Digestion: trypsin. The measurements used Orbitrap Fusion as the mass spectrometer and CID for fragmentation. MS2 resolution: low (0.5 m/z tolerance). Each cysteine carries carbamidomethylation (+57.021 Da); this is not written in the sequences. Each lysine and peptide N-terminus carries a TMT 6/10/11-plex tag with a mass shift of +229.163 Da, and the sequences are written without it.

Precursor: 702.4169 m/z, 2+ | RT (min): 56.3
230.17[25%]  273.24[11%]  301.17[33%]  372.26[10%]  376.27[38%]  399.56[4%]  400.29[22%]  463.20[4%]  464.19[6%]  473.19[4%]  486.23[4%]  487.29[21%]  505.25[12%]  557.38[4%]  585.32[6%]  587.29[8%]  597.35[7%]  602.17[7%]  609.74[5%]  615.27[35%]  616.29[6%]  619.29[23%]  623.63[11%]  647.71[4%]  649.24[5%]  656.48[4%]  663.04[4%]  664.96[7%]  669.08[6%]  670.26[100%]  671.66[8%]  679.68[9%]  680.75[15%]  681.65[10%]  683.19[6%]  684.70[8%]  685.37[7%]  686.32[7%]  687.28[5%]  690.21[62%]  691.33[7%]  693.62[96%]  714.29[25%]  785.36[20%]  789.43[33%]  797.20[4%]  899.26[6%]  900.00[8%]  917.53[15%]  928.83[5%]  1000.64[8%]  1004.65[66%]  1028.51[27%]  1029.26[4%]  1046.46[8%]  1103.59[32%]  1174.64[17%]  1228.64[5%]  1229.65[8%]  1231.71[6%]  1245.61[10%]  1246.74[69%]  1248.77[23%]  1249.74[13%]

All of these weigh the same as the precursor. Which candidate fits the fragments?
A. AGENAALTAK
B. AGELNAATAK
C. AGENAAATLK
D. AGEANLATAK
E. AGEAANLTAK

The peptide is AGELNAATAK (B).

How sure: very likely, 95%
Marked peaks: 273.24 [a1], 301.17 [b1], 376.27 [y1], 487.29 [b3], 619.29 [y4], 686.32 [a5], 690.21 [y5], 691.33 [y5 iso1], 693.62 [prec-H2O(2+)], 714.29 [b5], 785.36 [b6], 917.53 [y7], 1028.51 [b9], 1046.46 [y8], 1103.59 [y9]